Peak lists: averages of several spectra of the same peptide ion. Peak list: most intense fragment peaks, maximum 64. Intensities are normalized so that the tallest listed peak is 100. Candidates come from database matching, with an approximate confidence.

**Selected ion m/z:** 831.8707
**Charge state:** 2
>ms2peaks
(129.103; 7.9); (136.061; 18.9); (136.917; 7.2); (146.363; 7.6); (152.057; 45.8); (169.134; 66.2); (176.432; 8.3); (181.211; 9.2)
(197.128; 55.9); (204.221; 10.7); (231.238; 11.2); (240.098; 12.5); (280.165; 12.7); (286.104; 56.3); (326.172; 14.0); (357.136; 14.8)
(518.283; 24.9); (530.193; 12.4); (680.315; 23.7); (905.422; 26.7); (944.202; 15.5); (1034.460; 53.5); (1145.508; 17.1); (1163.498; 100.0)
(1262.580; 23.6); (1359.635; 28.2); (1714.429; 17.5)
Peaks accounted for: y4 = 518.283, y8 = 905.422, y9 = 1034.460, y10 = 1163.498, y11 = 1262.580, y12 = 1359.635, y12++ = 680.315, y1-H2O = 129.103, y10-H2O = 1145.508, b3-H2O = 286.104, internal PV-CO = 169.134, internal PV = 197.128, internal PVE = 326.172
Best hit: DSTPVEESNGELEEK - 90%
Modified residues: none
Elemental formula: C67H107N17O32
Monoisotopic mass: 1661.7268 Da
Matched intensity: 71%

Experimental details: Sample species: Mus musculus. Fragmented using HCD.